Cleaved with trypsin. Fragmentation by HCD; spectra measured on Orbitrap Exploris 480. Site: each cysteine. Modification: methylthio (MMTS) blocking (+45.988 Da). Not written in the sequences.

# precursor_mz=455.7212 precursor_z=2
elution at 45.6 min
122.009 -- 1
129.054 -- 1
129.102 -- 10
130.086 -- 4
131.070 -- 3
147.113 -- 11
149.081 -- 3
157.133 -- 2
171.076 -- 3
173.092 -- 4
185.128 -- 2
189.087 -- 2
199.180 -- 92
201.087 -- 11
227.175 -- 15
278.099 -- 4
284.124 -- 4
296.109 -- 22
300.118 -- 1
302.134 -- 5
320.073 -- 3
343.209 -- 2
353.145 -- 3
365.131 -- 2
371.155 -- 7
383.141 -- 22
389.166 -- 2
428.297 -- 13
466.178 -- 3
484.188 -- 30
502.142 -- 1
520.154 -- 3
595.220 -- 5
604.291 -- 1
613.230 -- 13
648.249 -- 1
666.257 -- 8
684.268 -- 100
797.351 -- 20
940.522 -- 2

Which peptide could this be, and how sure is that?
  LIAETSCK | 0.99

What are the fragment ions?
129.10 y1-H2O | 130.09 y1-NH3 | 147.11 y1 | 157.13 IA-CO internal | 171.08 TS-H2O internal | 173.09 AE-CO internal | 185.13 IA internal | 189.09 TS internal | 199.18 a2 | 201.09 AE internal | 227.18 b2 | 278.10 y2-H2O | 284.12 AET-H2O internal | 296.11 y2 | 302.13 AET internal | 365.13 y3-H2O | 383.14 y3 | 389.17 AETS internal | 466.18 y4-H2O | 484.19 y4 | 595.22 y5-H2O | 613.23 y5 | 666.26 y6-H2O | 684.27 y6 | 797.35 y7

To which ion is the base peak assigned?
At m/z 684.268: y6, corresponding to the last 6 residues (AETSCK), charge 1+.

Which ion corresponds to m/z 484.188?
Peak m/z 484.188 -> y4: the last 4 residues (TSCK), charge 1+.

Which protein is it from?
Uncharacterized protein (AXG93_399s1250, A0A176WL04), residues 676 to 683.

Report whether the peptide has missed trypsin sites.
Zero.